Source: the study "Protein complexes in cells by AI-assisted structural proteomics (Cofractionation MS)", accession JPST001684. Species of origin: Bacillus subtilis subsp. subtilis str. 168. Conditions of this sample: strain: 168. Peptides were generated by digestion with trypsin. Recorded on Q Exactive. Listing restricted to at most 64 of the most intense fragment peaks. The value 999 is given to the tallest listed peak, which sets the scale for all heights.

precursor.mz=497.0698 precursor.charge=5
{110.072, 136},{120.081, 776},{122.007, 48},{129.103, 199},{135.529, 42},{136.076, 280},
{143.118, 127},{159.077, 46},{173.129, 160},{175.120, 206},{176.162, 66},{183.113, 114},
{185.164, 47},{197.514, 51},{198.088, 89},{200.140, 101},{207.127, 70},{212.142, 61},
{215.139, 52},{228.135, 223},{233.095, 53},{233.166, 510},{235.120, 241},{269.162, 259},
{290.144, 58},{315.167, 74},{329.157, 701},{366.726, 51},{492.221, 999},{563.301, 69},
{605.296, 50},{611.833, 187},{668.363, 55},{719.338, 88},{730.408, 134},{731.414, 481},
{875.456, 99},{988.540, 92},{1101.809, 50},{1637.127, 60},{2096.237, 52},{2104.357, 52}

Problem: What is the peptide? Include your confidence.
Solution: RGDYLGGTVQVIPHITNELKDR
Match confidence: firm

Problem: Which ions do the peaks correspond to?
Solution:
| m/z | ion |
|---|---|
| 110.072 | Imm-H |
| 136.076 | Imm-Y |
| 159.077 | int. GT |
| 175.120 | y1 |
| 200.140 | int. VQ-CO |
| 215.139 | int. IT |
| 228.135 | int. VQ |
| 235.120 | int. PH |
| 290.144 | y2 |
| 315.167 | int. GGTV |
| 329.157 | b3 |
| 492.221 | b4 |
| 563.301 | y9²⁺ |
| 605.296 | b5 |
| 611.833 | y10²⁺ |
| 668.363 | y11²⁺ |
| 719.338 | b7 |
| 875.456 | y7 |
| 988.540 | y8 |

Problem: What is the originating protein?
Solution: CTP synthase (pyrG, P13242), residues 104 to 125.